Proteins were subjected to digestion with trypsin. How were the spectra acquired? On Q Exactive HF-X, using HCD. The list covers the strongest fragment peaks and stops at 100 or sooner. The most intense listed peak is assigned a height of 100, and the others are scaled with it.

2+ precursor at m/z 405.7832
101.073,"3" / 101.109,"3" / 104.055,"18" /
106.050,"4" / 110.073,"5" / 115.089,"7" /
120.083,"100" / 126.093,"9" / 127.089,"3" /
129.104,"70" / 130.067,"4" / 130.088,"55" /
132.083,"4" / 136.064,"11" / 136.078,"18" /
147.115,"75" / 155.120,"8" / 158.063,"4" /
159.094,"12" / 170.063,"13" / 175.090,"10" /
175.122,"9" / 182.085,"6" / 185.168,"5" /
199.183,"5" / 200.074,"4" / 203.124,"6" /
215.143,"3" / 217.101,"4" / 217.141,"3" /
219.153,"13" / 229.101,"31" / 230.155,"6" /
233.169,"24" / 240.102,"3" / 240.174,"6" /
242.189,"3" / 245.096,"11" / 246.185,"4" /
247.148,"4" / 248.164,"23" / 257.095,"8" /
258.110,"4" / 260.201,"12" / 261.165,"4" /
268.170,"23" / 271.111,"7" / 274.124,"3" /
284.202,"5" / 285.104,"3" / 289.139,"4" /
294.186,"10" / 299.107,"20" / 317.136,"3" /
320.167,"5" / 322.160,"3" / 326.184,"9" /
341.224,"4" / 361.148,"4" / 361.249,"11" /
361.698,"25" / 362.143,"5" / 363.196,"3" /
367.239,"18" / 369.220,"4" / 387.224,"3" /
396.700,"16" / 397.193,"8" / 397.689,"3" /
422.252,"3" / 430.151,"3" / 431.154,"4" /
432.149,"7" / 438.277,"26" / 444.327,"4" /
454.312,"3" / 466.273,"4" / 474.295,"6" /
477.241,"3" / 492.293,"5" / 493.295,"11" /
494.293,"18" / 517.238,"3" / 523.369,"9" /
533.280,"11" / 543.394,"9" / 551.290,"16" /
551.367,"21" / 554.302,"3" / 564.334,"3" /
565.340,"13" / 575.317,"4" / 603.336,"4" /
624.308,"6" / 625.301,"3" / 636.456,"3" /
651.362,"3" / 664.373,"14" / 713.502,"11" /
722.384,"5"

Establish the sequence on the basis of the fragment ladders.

Converting the precursor at m/z 405.7832 (2+) to neutral mass gives 809.552 Da.

In the y series, reading runs from the C-terminus and begins at water plus a proton (19.018):
y1 147.115: +128.097 = K
y2 260.201: +113.086 = L/I
y4 444.327: +184.126 = a gap that may be A + L/I (this step gives no order)
y5 543.394: +99.067 = V
Intact peptide (MH+) less the final y ion: 267.17 = an unread stretch

From a start of one proton (1.007), the b ions read from the N-terminal end:
b? 268.170: +267.163 = an unread stretch
b? 367.239: +99.069 = V
b? 438.277: +71.038 = A
b? 551.367: +113.090 = L/I
Subtract the last b ion from the whole peptide (MH+, less water): 241.18 = a gap that may be K + L/I (this step gives no order)

Combined: [267.163 Da]VALLK. These steps give only the mass of each gap. I and L are not distinguished.

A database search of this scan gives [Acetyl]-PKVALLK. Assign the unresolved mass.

The gap of 267.163 is [Acetyl]-PK, calculated 267.158.
Its calculated mass is 809.537 Da, and the precursor gives 809.552.

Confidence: 95%
Fragment annotation: 147.115 y1 | 129.104 y1-H2O | 130.088 y1-NH3 | 438.277 b4 | 268.170 b2 | 551.367 b5 | 367.239 b3 | 260.201 y2 | 543.394 y5 | 523.369 a5 | 240.174 a2 | 284.202 int VAL | 444.327 y4 | 101.109 immonium K | 242.189 y2-H2O